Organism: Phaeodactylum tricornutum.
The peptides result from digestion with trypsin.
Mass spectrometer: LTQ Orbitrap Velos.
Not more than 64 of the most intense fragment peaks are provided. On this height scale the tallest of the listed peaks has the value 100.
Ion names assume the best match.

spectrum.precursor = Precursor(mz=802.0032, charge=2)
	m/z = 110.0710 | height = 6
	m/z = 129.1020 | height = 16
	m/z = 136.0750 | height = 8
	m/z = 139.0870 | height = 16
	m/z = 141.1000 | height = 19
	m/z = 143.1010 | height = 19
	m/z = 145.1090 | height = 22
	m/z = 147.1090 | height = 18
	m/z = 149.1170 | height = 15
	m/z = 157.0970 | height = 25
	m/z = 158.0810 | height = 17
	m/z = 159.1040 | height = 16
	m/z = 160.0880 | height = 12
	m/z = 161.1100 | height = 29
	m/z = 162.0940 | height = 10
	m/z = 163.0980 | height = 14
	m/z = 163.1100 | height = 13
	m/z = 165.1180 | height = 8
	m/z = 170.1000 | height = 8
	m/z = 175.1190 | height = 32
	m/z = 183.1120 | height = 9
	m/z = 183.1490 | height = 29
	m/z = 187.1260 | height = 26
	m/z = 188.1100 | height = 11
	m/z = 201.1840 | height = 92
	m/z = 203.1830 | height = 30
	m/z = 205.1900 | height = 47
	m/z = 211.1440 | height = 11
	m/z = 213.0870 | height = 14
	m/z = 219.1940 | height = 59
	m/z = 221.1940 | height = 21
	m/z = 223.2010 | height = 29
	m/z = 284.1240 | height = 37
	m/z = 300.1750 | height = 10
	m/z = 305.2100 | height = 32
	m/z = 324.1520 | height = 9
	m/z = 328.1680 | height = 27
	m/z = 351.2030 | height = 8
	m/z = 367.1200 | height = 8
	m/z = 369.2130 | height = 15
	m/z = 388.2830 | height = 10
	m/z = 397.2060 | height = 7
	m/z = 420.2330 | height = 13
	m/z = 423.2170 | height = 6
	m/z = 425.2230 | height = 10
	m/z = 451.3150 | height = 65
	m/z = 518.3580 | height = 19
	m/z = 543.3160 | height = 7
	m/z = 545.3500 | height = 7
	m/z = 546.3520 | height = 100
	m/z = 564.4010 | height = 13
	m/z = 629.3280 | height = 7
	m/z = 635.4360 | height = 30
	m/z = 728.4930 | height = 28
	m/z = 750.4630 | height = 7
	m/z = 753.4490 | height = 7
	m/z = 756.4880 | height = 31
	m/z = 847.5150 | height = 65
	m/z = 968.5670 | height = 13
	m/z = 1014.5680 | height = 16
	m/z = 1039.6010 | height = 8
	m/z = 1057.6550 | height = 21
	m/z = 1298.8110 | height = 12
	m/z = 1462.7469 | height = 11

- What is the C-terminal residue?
  The residue is lysine (K).

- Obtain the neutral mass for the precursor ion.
  1601.992 Da, obtained as 2 × (m/z − 1.00728).

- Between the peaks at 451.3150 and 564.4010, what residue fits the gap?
  They sit 113.0860 apart, and that matches leucine or isoleucine (L/I) (residue mass 113.0841).

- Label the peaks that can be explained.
  284.1240 [internal-PDA], 305.2100 [tag ion], 397.2060 [internal-IPDA], 451.3150 [y1], 518.3580 [a2], 546.3520 [b2], 564.4010 [y2], 635.4360 [y3], 728.4930 [a4], 750.4630 [y4], 756.4880 [b4], 847.5150 [y5], 968.5670 [b6], 1039.6010 [b7], 1057.6550 [y7]

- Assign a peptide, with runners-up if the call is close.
  1. (+42.01)-AK(+304.21)PIPDAIK(+304.21), probability 99%

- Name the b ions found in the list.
  b2, b4, b6 and b7.